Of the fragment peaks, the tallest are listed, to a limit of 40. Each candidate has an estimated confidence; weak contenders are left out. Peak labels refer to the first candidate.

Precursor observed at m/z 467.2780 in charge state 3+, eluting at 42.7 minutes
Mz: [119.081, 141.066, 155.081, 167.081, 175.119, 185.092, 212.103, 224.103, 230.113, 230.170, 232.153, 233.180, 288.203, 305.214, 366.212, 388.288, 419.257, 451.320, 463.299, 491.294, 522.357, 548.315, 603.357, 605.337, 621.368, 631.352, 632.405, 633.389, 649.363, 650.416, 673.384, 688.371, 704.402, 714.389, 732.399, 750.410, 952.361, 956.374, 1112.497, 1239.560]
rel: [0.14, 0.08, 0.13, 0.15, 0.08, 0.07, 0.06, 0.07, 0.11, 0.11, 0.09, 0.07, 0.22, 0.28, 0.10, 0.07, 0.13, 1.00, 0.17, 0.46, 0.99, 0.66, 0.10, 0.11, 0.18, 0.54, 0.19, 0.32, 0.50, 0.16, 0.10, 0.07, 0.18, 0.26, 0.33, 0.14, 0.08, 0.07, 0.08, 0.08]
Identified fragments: int(TQ-H2O) = 212.10, int(TQ) = 230.11, whole tag = 305.21, y1 = 451.32, a1 = 463.30, b1 = 491.29, y2 = 522.36, b2 = 548.32, a3 = 621.37, b3-H2O = 631.35, y3-H2O = 632.41, y3-NH3 = 633.39, b3 = 649.36, y3 = 650.42, b4-H2O = 732.40, b4 = 750.41
Hits:
#1 [TMTpro]-WGTTQAK[TMTpro], probability 99%
Monoisotopic mass: 1398.8116 Da
Error: +0.4 ppm
Protein: Disco-interacting protein 2 homolog B (Dip2b, A0ABK0M0J6)
Species: Rattus norvegicus
Precursor neutral mass: 1398.812 Da
Order taken from the database: none

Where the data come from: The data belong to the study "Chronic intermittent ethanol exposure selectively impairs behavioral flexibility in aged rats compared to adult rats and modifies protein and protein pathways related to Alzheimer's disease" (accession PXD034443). organism=Rattus norvegicus. enzyme=trypsin. Recorded on Q Exactive HF.